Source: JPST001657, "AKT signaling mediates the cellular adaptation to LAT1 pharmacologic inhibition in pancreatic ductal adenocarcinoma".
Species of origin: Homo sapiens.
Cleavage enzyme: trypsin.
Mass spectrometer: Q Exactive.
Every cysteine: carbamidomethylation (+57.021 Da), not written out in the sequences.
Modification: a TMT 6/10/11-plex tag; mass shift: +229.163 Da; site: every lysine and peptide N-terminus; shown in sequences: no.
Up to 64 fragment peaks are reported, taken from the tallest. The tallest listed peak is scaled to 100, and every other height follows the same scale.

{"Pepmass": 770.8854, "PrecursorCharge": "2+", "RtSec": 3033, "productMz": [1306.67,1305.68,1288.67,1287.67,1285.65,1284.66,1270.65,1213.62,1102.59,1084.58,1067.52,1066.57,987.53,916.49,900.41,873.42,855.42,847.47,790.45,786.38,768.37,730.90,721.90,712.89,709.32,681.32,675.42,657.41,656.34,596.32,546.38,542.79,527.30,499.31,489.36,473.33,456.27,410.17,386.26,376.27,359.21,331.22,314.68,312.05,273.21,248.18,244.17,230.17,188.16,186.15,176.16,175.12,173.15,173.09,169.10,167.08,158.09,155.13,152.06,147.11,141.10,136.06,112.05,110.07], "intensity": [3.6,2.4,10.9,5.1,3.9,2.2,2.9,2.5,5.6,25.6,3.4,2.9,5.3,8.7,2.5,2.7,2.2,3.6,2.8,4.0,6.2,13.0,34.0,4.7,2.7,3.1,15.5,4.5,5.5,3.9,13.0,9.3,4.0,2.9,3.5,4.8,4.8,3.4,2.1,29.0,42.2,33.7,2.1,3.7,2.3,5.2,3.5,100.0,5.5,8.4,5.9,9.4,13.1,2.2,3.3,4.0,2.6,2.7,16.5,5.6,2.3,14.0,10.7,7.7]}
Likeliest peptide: EPAS(ph)GDEGIK (prob. 0.99)
Modifications: phosphorylation on S4 | Elemental formula: C57[13C]8H108N13[15N]2O25P | Theoretical neutral mass: 1539.7587 Da | Mass error: -1.6 ppm | Cleavages seen: 9 of 9 | Source protein: Proliferation marker protein Ki-67 (MKI67, P46013) | Organism: Homo sapiens
Identified fragments:
  376.27 y1
  489.36 y2
  546.38 y3
  675.42 y4
  790.45 y5
  847.47 y6
  359.21 b1
  456.27 b2
  527.30 b3
  657.41 y4-H2O
  916.49 y7-H3PO4
  987.53 y8-H3PO4
  1084.58 y9-H3PO4
  542.79 y9-H3PO4^2
  596.32 b4-H3PO4
  768.37 b6-H3PO4
  1067.52 b9-H3PO4
  331.22 a1
  499.31 a3
  721.90 precursor-H3PO4^2
  141.10 PA-CO internal
  169.10 PA internal
  230.17 tag ion